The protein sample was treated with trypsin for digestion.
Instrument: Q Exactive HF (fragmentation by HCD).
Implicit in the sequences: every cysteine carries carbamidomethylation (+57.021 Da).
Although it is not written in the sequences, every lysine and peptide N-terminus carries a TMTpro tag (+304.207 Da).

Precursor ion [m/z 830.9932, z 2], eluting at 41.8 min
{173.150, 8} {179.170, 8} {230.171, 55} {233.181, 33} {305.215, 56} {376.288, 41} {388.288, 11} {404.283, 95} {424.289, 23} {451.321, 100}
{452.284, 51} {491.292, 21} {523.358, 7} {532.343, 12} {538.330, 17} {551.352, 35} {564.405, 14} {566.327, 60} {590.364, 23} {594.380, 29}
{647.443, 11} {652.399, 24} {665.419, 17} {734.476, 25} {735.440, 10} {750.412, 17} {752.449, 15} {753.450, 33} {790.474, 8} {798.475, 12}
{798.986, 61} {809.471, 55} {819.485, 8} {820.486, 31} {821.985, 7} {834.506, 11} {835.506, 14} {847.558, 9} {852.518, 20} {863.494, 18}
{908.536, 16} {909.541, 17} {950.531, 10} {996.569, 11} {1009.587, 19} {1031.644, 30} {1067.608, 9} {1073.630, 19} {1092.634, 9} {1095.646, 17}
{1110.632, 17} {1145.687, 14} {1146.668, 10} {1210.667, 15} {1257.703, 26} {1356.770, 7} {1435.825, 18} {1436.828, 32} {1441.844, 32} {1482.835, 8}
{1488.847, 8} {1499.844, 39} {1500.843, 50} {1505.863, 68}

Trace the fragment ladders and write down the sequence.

The precursor at m/z 830.9932, charge 2+, has a neutral mass of 1659.972 Da.

y ions, from the C-terminus, starting at water plus a proton (19.018):
y1 451.321: +432.303 = K(+304.21)
y2 594.380: +143.059 = E(+14.02)
y3 665.419: +71.039 = A
y4 752.449: +87.030 = S
y5 809.471: +57.022 = G
y6 908.536: +99.065 = V
y7 1009.587: +101.051 = T
y8 1110.632: +101.045 = T
y9 1257.703: +147.071 = F
MH+ - last y ion: 403.28 = V with the terminal +304.21

Starting from a proton (1.007), the b series reads from the N-terminus:
b1 404.283: +403.276 = V with the terminal +304.21
b2 551.352: +147.069 = F
b3 652.399: +101.047 = T
b4 753.450: +101.051 = T
b5 852.518: +99.068 = V
b6 909.541: +57.023 = G
b7 996.569: +87.028 = S
b8 1067.608: +71.039 = A
b9 1210.667: +143.059 = E(+14.02)
The last b ion falls 432.30 short of MH+ minus water, which corresponds to K(+304.21)

We match the spectrum to VFTTVGSAE(+14.02)K, calculated mass 1659.969 Da.

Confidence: 90%
Fragment matches: y1 = 451.321; b1 = 404.283; whole tag = 305.215; y5 = 809.471; a1 = 376.288; b2 = 551.352; b4 = 753.450; y2 = 594.380; y9 = 1257.703; b3 = 652.399; b5 = 852.518; y7 = 1009.587; y8 = 1110.632; b6 = 909.541; y3 = 665.419; y6 = 908.536; y4 = 752.449; b9 = 1210.667; b7 = 996.569; b5-H2O = 834.506; b4-H2O = 735.440; b8 = 1067.608; y8-H2O = 1092.634; a2 = 523.358; precursor-H2O^2 = 821.985